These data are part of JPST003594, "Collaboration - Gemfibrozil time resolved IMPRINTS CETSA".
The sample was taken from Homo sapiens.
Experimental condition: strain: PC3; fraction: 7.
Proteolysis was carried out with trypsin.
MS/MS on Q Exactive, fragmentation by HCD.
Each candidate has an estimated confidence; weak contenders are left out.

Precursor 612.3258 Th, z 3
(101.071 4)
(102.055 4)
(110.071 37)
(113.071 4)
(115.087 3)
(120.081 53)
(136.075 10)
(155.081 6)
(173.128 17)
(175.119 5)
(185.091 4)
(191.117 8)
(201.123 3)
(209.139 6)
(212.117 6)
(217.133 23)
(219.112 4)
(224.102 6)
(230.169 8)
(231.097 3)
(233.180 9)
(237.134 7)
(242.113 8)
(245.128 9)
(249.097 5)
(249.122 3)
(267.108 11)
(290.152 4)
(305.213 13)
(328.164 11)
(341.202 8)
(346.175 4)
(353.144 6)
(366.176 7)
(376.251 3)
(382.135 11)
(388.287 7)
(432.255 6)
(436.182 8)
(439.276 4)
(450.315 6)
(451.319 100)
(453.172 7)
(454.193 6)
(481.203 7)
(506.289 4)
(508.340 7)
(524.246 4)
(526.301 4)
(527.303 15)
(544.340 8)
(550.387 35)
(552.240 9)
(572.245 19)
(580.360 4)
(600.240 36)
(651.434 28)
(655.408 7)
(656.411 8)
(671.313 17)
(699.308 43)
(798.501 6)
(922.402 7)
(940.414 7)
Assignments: {"y1 +K(+304.21)": 451.319, "y2 +V": 550.387, "y3 +T": 651.434, "y4 +F": 798.501, "b2 +FA": 219.112, "b5 +DEH": 600.240, "b6 +V": 699.308, "b9 +PGS": 940.414, "y5-H2O++": 439.276, "b9-H2O": 922.402, "a2": 191.117, "a5": 572.245, "a6": 671.313, "PG internal": 155.081, "TV-CO internal": 173.128, "SP internal": 185.091, "TV internal": 201.123, "HV-CO internal": 209.139, "PF-CO internal": 217.133, "PGS-H2O internal": 224.102, "HV internal": 237.134, "PGS internal": 242.113, "PF internal": 245.128, "EH-H2O internal": 249.097, "FT internal": 249.122, "EH internal": 267.108, "PFT-H2O internal": 328.164, "PFT internal": 346.175, "EHV internal": 366.176, "DEH internal": 382.135, "ADEH internal": 453.172, "DEHV internal": 481.203, "imm E": 102.055, "imm H": 110.071, "imm F": 120.081, "tag ion": 305.213}
Proposed sequence: FADEHVPGSPFTVK(+304.21) (0.99)
Molecular formula: C79[13C]7H128N18[15N]2O24
Theoretical neutral mass: 1833.9586 Da
Error: -1.6 ppm
Intensity explained: 76%
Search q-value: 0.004
Precursor neutral mass: 1833.956 Da